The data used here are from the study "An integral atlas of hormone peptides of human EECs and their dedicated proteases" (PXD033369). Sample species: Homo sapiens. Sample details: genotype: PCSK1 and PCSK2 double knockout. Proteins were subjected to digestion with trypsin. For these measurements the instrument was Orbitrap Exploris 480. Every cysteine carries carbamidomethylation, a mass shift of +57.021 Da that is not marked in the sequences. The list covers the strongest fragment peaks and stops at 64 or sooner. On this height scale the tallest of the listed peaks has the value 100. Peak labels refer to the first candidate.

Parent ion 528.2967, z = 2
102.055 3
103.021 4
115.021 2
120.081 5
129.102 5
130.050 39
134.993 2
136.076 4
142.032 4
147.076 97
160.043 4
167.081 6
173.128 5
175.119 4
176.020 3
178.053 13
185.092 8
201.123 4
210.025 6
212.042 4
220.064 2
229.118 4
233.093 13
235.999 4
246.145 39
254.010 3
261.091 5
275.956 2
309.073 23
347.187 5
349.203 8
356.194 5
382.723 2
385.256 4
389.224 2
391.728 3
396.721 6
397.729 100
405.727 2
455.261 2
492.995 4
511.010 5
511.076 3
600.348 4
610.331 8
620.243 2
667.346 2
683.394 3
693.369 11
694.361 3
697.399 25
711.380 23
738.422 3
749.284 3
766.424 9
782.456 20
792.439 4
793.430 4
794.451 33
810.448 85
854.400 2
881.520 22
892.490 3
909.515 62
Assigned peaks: 147.08 (y1 +Q), 246.15 (y2 +V), 610.33 (b5), 711.38 (b6 +T), 356.19 (b6²⁺), 810.45 (b7 +V), 405.73 (b7²⁺), 909.52 (b8 +V), 455.26 (b8²⁺), 130.05 (y1-NH3), 229.12 (y2-NH3), 693.37 (b6-H2O), 347.19 (b6-H2O²⁺), 792.44 (b7-H2O), 396.72 (b7-H2O²⁺), 892.49 (b8-NH3), 782.46 (a7), 881.52 (a8), 173.13 (int TV-CO), 201.12 (int TV), 102.06 (immonium E)
Ranked matches:
* NPRELTVVQ (95%)
Chemical formula: C45H78N14O15
Error: +1.6 ppm
Explained intensity: 56%
Source protein: Epidermal growth factor receptor kinase substrate 8-like protein 3 (EPS8L3, Q8TE67)
Protein positions: 465-473
Taxon: Homo sapiens
Measured neutral mass: 1054.579 Da